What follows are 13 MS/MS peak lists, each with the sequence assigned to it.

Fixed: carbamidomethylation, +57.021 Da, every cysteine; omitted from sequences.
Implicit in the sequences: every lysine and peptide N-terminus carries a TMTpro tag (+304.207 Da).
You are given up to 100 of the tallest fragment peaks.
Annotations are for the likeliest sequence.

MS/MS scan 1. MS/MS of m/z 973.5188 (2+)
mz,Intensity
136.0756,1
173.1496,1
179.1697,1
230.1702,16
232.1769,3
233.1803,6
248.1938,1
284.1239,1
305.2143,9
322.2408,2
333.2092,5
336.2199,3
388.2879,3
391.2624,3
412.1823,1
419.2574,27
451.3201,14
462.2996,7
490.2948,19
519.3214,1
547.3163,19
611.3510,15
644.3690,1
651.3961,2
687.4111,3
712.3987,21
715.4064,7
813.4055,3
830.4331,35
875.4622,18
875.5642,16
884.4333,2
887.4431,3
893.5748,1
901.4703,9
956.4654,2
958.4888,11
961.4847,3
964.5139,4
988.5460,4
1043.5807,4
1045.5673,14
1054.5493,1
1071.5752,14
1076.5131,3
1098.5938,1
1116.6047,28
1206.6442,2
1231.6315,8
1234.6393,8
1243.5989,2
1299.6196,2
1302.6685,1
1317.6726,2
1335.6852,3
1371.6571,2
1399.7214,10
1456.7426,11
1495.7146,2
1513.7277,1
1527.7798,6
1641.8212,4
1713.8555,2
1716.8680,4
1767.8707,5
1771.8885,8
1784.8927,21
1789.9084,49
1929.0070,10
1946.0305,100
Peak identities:
451.3201	y1
611.3510	y2
712.3987	y3
875.4622	y4
988.5460	y5
1045.5673	y6
1116.6047	y7
1231.6315	y8
1302.6685	y9
1399.7214	y10
1456.7426	y11
1527.7798	y12
419.2574	b1
490.2948	b2
547.3163	b3
644.3690	b4
715.4064	b5
830.4331	b6
901.4703	b7
958.4888	b8
1071.5752	b9
1234.6393	b10
1335.6852	b11
1495.7146	b12
1098.5938	y7-H2O
813.4055	b6-NH3
1054.5493	b9-NH3
1317.6726	b11-H2O
391.2624	a1
462.2996	a2
519.3214	a3
687.4111	a5
1043.5807	a9
1206.6442	a10
964.5139	parent-H2O^2+
1946.0305	parent
284.1239	int. PAD
412.1823	int. PADAG
136.0756	immonium Y
305.2143	whole tag
Putative peptide: NAGPADAGLYTCK
P(correct): 0.99
Next best: none found

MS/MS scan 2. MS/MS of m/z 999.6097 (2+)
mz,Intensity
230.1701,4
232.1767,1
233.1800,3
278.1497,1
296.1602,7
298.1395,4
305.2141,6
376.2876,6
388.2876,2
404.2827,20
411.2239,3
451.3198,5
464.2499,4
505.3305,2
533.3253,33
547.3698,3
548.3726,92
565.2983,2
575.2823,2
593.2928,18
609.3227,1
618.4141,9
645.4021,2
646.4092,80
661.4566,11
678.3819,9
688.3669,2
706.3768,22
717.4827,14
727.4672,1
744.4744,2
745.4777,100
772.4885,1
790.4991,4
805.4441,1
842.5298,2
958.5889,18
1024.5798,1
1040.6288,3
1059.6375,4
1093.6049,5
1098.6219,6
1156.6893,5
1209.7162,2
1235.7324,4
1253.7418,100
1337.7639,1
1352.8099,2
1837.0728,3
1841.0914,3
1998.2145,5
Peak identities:
451.3198	y1
548.3726	y2
661.4566	y3
790.4991	y4
958.5889	y6
1059.6375	y7
1156.6893	y8
1253.7418	y9
1352.8099	y10
404.2827	b1
533.3253	b2
646.4092	b3
745.4777	b4
842.5298	b5
1040.6288	b7
1337.7639	b10
772.4885	y4-H2O
1235.7324	y9-H2O
727.4672	b4-H2O
376.2876	a1
505.3305	a2
618.4141	a3
717.4827	a4
1998.2145	parent
278.1497	int. PPT-H2O
296.1602	int. PPT
298.1395	int. PAE
411.2239	int. PAEI
464.2499	int. PPTPA
593.2928	int. PPTPAE
609.3227	int. PTPAEI
305.2141	whole tag
Putative peptide: VELVPPTPAEIPK
P(correct): 0.99
Next best: none found

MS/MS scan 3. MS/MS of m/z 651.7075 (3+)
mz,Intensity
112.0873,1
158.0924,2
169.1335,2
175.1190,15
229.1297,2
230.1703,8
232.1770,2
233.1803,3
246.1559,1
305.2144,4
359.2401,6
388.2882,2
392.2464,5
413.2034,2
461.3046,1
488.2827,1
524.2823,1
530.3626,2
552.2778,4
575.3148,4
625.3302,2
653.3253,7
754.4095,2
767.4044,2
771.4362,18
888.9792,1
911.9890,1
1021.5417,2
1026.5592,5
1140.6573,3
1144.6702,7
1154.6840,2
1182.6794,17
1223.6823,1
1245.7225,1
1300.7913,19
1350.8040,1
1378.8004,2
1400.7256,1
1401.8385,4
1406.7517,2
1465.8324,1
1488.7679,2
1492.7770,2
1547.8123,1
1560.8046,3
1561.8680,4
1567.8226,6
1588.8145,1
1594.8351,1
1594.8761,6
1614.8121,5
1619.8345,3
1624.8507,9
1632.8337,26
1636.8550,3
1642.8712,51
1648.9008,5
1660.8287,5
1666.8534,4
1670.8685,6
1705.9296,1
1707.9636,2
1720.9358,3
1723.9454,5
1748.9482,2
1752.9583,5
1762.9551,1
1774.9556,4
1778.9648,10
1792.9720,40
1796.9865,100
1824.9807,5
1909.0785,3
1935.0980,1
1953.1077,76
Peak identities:
175.1190	y1
246.1559	y2
359.2401	y3
488.2827	y4
575.3148	y5
771.4362	y7
1300.7913	y9
1401.8385	y10
1561.8680	y11
392.2464	b1
552.2778	b2
653.3253	b3
1182.6794	b5
1378.8004	b7
1465.8324	b8
1594.8761	b9
1707.9636	b10
158.0924	y1-NH3
229.1297	y2-NH3
754.4095	y7-NH3
524.2823	a2
625.3302	a3
1154.6840	a5
1350.8040	a7
1953.1077	parent
413.2034	int. PVSE
112.0873	immonium R-NH3
305.2144	whole tag
Putative peptide: SCTPKPVSELAR
P(correct): 0.99
Next best: none found

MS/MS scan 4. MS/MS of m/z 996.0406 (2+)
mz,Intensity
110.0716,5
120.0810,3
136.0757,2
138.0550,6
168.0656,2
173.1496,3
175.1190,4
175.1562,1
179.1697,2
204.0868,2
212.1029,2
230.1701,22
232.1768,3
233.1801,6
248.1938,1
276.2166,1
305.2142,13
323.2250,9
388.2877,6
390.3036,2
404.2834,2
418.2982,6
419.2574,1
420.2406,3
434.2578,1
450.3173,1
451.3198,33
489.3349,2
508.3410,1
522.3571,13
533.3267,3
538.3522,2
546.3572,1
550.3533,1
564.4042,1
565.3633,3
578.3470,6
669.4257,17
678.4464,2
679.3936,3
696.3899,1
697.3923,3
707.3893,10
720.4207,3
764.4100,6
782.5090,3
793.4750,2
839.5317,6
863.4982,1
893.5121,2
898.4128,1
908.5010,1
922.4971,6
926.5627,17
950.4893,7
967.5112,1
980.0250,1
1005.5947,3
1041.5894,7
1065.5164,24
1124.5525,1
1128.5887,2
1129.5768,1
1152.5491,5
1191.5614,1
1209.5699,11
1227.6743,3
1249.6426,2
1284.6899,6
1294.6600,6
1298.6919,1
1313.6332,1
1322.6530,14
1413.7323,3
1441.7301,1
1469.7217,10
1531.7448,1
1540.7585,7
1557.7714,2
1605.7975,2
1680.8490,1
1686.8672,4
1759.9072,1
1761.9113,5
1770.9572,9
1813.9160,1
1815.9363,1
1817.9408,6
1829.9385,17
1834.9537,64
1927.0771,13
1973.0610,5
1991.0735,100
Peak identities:
451.3198	y1
565.3633	y2
678.4464	y3
793.4750	y4
908.5010	y5
1128.5887	y7
1298.6919	y9
418.2982	b1
489.3349	b2
546.3572	b3
863.4982	b6
1313.6332	b10
1540.7585	b12
1249.6426	b10-CH4SO
390.3036	a1
1991.0735	parent
136.0757	immonium Y
305.2142	whole tag
Putative peptide: LAGM(+15.99)GLGYDDINK
P(correct): 0.90
Next best: none found

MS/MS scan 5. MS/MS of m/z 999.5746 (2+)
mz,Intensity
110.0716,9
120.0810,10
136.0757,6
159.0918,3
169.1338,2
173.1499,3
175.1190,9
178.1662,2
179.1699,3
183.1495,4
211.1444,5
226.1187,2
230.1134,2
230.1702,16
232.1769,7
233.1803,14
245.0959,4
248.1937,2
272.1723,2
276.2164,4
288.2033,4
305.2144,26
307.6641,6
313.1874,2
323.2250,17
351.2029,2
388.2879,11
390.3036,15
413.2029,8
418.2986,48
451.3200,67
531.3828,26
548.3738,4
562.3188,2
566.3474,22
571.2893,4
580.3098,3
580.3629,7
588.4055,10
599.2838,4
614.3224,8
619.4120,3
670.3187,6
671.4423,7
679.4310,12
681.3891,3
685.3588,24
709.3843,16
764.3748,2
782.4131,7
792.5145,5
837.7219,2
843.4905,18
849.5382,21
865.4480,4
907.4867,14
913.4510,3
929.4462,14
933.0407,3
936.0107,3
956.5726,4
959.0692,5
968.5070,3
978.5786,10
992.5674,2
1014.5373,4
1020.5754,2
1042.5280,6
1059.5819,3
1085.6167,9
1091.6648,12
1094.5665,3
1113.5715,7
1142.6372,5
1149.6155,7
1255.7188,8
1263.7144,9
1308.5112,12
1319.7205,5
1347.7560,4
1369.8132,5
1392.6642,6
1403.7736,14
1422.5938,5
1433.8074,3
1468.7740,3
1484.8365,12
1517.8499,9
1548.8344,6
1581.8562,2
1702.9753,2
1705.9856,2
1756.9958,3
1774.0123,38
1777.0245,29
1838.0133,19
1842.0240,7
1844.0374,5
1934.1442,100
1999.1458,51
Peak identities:
451.3200	y1
566.3474	y2
679.4310	y3
792.5145	y4
849.5382	y5
978.5786	y6
1091.6648	y7
1263.7144	y9
418.2986	b1
531.3828	b2
588.4055	b3
907.4867	b6
1020.5754	b7
1149.6155	b8
1319.7205	b10
1403.7736	y11-CH4SO
782.4131	y12-NH3^2+
671.4423	b4-CH4SO
843.4905	b6-CH4SO
956.5726	b7-CH4SO
1085.6167	b8-CH4SO
1142.6372	b9-CH4SO
1255.7188	b10-CH4SO
390.3036	a1
305.2144	whole tag
Putative peptide: LLGM(+15.99)GDIEGLIDK
P(correct): 0.99
Next best: none found

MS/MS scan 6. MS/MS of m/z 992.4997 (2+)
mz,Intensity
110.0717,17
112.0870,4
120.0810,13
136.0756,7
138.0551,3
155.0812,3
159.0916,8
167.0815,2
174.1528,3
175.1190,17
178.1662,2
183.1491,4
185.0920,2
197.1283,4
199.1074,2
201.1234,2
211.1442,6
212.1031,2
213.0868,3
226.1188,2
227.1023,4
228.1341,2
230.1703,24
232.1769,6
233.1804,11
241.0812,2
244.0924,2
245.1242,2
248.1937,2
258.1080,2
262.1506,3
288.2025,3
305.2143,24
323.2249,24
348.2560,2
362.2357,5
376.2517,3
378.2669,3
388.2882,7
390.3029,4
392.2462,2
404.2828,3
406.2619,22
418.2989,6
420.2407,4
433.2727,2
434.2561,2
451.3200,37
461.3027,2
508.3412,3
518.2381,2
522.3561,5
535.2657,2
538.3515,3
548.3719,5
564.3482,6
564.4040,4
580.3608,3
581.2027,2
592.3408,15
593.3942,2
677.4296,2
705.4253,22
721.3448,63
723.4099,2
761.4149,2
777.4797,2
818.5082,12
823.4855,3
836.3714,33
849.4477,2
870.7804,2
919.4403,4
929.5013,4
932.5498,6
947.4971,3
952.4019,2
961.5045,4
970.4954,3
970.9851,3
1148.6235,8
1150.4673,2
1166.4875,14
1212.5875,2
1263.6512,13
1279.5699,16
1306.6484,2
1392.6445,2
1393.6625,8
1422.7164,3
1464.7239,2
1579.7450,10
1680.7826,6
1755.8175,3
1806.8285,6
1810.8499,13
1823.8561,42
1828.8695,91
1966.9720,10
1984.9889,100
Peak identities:
175.1190	y1
262.1506	y2
535.2657	y4
721.3448	y5
836.3714	y6
1166.4875	y9
1279.5699	y10
1392.6445	y11
406.2619	b1
592.3408	b2
705.4253	b3
818.5082	b4
932.5498	b5
1148.6235	b7
1263.6512	b8
245.1242	y2-NH3
518.2381	y4-NH3
378.2669	a1
564.3482	a2
677.4296	a3
112.0870	immonium R-NH3
159.0916	immonium W
305.2143	whole tag
Putative peptide: TWLLNTDDWCISR
P(correct): 0.99
Next best: none found

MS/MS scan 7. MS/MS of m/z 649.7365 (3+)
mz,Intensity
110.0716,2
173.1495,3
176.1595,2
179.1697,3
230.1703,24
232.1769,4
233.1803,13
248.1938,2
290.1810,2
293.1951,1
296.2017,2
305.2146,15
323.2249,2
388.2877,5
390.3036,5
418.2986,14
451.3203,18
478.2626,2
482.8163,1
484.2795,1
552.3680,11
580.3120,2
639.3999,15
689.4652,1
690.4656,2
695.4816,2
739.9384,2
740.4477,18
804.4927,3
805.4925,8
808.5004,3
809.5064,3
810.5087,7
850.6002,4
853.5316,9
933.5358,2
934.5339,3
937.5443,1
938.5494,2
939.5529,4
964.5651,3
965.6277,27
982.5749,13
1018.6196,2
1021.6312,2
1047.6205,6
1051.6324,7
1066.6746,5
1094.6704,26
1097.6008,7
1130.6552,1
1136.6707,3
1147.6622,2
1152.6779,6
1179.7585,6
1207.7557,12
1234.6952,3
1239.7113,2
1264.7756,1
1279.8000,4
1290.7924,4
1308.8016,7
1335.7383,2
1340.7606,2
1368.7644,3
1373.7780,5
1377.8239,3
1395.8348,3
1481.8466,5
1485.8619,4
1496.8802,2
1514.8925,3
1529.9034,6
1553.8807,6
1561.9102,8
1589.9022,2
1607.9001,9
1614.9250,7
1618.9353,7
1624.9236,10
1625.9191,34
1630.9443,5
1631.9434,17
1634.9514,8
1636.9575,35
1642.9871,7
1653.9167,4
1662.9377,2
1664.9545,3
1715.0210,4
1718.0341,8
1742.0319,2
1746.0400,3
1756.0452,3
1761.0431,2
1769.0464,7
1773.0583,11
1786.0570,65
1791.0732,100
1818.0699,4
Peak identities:
451.3203	y1
552.3680	y2
639.3999	y3
740.4477	y4
853.5316	y5
982.5749	y6
1097.6008	y7
1529.9034	y8
418.2986	b1
850.6002	b2
965.6277	b3
1094.6704	b4
1207.7557	b5
1308.8016	b6
1395.8348	b7
1496.8802	b8
964.5651	y6-H2O
1290.7924	b6-H2O
1377.8239	b7-H2O
739.9384	b8-H2O^2+
390.3036	a1
1066.6746	a4
1179.7585	a5
305.2146	whole tag
Putative peptide: LKDELTSTK
P(correct): 0.99
Next best: none found

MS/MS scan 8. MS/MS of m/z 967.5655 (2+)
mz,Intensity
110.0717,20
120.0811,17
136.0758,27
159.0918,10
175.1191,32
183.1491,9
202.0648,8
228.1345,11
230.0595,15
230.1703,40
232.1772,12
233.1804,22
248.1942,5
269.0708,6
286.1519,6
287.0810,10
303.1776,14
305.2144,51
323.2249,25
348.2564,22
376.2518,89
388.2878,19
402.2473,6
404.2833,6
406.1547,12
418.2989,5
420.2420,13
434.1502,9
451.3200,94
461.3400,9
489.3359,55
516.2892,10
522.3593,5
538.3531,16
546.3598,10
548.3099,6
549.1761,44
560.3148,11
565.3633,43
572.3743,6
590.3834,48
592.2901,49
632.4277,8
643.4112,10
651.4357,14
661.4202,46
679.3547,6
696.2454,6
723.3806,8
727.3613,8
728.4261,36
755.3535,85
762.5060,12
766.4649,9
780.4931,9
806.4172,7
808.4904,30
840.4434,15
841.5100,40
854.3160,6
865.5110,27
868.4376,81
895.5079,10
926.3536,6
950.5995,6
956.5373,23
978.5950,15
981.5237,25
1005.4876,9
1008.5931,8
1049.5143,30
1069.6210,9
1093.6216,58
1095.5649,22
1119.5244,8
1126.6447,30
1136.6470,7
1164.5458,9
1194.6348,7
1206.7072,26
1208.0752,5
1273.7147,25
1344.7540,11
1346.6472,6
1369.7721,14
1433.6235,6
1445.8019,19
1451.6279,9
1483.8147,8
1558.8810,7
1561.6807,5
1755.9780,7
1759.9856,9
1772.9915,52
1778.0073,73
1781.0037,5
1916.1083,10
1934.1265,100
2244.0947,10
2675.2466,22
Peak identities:
451.3200	y1
565.3633	y2
728.4261	y3
841.5100	y4
956.5373	y5
1069.6210	y6
1126.6447	y7
1273.7147	y8
1344.7540	y9
1445.8019	y10
1558.8810	y11
376.2518	b1
489.3359	b2
590.3834	b3
661.4202	b4
808.4904	b5
865.5110	b6
978.5950	b7
1093.6216	b8
1206.7072	b9
1369.7721	b10
1483.8147	b11
572.3743	b3-H2O
643.4112	b4-H2O
348.2564	a1
461.3400	a2
780.4931	a5
950.5995	a7
1934.1265	parent
120.0811	immonium F
136.0758	immonium Y
305.2144	whole tag
Putative peptide: AITAFGLDLYNK
P(correct): 0.99
Next best: none found

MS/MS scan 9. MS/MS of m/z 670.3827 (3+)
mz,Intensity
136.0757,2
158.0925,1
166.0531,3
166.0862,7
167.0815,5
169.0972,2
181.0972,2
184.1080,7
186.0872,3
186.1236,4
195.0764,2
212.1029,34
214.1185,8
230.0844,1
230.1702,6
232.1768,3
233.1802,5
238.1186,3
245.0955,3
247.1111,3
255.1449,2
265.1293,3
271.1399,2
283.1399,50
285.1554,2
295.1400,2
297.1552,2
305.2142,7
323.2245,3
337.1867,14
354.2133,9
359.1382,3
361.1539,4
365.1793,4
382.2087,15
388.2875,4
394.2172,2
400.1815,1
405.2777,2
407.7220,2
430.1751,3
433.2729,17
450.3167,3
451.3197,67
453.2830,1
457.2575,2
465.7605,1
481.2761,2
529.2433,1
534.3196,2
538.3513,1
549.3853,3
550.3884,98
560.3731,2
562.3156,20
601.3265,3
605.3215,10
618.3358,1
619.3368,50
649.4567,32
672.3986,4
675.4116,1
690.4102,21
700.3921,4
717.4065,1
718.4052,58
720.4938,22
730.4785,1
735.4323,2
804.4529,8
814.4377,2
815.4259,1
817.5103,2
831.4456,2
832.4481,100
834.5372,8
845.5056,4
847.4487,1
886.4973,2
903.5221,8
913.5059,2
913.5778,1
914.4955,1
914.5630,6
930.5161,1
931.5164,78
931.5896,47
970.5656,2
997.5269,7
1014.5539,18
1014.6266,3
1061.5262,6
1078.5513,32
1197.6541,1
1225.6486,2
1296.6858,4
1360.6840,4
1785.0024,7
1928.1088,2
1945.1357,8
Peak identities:
451.3197	y1
550.3884	y2
649.4567	y3
720.4938	y4
834.5372	y5
931.5896	y6
433.2729	b1
562.3156	b2
619.3368	b3
718.4052	b4
832.4481	b5
931.5164	b6
1078.5513	b7
1360.6840	b10
817.5103	y5-NH3
914.5630	y6-NH3
1014.6266	y7-CH4SO
601.3265	b3-H2O
700.3921	b4-H2O
814.4377	b5-H2O
815.4259	b5-NH3
913.5059	b6-H2O
914.4955	b6-NH3
1014.5539	b7-CH4SO
1061.5262	b7-NH3
1225.6486	b9-CH4SO
1296.6858	b10-CH4SO
405.2777	a1
534.3196	a2
690.4102	a4
804.4529	a5
903.5221	a6
158.0925	int. NA-CO
184.1080	int. PN-CO
186.0872	int. NA
186.1236	int. VN-CO
212.1029	int. PN
214.1185	int. VN
245.0955	int. M(+15.99)P
247.1111	int. VM(+15.99)
271.1399	int. GVN
283.1399	int. PNA
285.1554	int. NAV
359.1382	int. M(+15.99)PN
361.1539	int. NVM(+15.99)
382.2087	int. PNAV
400.1815	int. EGVN
430.1751	int. M(+15.99)PNA
481.2761	int. PNAVV
305.2142	whole tag
Putative peptide: QEGVNVM(+15.99)PNAVVK
P(correct): 0.99
Next best: none found

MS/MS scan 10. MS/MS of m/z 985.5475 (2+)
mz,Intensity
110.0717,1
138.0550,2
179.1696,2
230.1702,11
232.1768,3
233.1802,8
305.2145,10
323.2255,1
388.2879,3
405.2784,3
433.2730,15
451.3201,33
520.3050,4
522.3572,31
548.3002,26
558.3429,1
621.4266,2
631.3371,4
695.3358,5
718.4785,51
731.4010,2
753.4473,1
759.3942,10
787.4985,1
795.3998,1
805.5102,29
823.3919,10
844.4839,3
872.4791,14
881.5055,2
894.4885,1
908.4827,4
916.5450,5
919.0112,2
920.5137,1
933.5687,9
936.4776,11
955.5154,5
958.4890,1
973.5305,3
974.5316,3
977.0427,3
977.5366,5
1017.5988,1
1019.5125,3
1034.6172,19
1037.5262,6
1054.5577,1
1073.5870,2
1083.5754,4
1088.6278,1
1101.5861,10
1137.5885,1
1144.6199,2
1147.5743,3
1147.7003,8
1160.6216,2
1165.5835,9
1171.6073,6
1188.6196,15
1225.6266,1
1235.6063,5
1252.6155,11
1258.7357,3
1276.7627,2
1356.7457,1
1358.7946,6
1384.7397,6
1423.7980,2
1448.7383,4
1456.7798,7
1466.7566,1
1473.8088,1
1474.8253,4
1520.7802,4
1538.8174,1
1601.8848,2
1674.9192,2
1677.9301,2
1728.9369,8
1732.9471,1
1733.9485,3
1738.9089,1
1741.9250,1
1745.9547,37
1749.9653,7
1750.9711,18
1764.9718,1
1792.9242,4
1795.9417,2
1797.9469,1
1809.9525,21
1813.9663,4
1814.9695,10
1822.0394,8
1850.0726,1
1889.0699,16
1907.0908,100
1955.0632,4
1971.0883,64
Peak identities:
451.3201	y1
522.3572	y2
621.4266	y3
718.4785	y4
805.5102	y5
933.5687	y6
1034.6172	y7
1147.7003	y8
433.2730	b1
548.3002	b2
695.3358	b3
823.3919	b4
936.4776	b5
1037.5262	b6
1165.5835	b7
1252.6155	b8
1448.7383	b10
787.4985	y5-H2O
916.5450	y6-NH3
1017.5988	y7-NH3
1258.7357	y9-NH3
1358.7946	y10-CH4SO
631.3371	b3-CH4SO
759.3942	b4-CH4SO
872.4791	b5-CH4SO
973.5305	b6-CH4SO
1019.5125	b6-H2O
1101.5861	b7-CH4SO
1147.5743	b7-H2O
1188.6196	b8-CH4SO
1384.7397	b10-CH4SO
405.2784	a1
520.3050	a2
795.3998	a4
908.4827	a5
1137.5885	a7
977.0427	parent-NH3^2+
305.2145	whole tag
977.5366	parent-NH3^2+ isotope
Putative peptide: QDM(+15.99)QLTQSPVAK
P(correct): 0.99
Next best: none found

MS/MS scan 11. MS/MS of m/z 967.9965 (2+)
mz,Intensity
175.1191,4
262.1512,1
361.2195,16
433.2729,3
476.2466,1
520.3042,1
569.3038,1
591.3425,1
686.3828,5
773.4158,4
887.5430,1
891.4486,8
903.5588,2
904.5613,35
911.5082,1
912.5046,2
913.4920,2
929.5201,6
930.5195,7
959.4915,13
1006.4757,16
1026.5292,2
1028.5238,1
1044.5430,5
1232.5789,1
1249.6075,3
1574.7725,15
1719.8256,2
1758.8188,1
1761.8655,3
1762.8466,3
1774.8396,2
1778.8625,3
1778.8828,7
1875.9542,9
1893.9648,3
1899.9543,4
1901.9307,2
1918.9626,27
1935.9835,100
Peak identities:
175.1191	y1
262.1512	y2
361.2195	y3
476.2466	y4
686.3828	y6
929.5201	y8
1044.5430	y9
433.2729	b1
520.3042	b2
591.3425	b3
891.4486	b6
1006.4757	b7
1249.6075	b9
1574.7725	b12
911.5082	y8-H2O
1026.5292	y9-H2O
1232.5789	b9-NH3
959.4915	parent-NH3^2+
Putative peptide: QSAANDDSRPLDVSR
P(correct): 0.99
Next best: none found

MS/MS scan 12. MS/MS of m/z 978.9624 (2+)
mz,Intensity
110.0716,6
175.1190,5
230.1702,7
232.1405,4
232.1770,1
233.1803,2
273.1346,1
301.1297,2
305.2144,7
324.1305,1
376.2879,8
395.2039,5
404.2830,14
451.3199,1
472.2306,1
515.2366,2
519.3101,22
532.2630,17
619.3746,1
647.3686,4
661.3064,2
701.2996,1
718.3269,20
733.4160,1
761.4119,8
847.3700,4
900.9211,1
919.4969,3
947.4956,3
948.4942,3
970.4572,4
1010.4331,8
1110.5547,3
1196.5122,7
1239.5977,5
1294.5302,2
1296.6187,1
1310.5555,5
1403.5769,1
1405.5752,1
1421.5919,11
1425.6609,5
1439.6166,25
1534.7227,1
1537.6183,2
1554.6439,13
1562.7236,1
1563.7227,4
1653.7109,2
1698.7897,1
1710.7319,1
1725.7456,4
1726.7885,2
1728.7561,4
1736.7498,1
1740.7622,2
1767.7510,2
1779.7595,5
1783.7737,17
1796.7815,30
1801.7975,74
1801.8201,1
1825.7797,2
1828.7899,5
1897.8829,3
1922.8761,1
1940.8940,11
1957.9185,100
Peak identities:
175.1190	y1
232.1405	y2
395.2039	y3
532.2630	y4
661.3064	y5
718.3269	y6
847.3700	y7
1010.4331	y8
1196.5122	y9
1310.5555	y10
404.2830	b1
519.3101	b2
647.3686	b3
761.4119	b4
947.4956	b5
1110.5547	b6
1239.5977	b7
1296.6187	b8
1425.6609	b9
1562.7236	b10
515.2366	y4-NH3
701.2996	y6-NH3
1421.5919	y11-NH3
376.2879	a1
619.3746	a3
733.4160	a4
919.4969	a5
1534.7227	a10
970.4572	parent-NH3^2+
324.1305	int. GEH
110.0716	immonium H
305.2144	whole tag
948.4942	b5 isotope
Putative peptide: VDQNWYEGEHYGR
P(correct): 0.99
Next best: none found

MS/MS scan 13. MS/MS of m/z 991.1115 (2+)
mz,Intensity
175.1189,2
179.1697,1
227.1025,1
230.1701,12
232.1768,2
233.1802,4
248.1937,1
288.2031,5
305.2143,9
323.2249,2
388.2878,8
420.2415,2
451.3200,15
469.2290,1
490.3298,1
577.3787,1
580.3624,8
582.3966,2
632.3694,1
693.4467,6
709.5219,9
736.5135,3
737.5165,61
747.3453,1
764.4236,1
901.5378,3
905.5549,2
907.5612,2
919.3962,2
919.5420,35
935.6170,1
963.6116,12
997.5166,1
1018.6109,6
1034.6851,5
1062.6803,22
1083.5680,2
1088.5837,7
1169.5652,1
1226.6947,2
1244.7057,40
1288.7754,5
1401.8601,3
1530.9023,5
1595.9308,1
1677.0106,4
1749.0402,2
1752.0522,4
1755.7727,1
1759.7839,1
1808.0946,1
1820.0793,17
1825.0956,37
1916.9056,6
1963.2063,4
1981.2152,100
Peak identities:
451.3200	y1
580.3624	y2
693.4467	y3
919.5420	y5
1018.6109	y6
1244.7057	y8
737.5165	b1
963.6116	b3
1062.6803	b4
1288.7754	b6
1401.8601	b7
1530.9023	b8
901.5378	y5-H2O
1226.6947	y8-H2O
709.5219	a1
935.6170	a3
1034.6851	a4
1981.2152	parent
227.1025	int. PE
469.2290	int. PEIE
305.2143	whole tag
Putative peptide: KPEVPEIEK
P(correct): 0.99
Next best: none found

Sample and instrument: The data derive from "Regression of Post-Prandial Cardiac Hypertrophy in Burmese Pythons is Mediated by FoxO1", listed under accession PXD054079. Organism: Python bivittatus. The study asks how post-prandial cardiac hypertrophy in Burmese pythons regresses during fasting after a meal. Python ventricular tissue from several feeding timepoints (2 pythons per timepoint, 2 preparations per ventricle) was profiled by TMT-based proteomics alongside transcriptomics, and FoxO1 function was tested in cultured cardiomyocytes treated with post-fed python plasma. Enzyme used for proteolysis: trypsin. Run on Q Exactive HF-X. Fragment peaks have been charge-reduced to 1+ wherever their charge could be determined.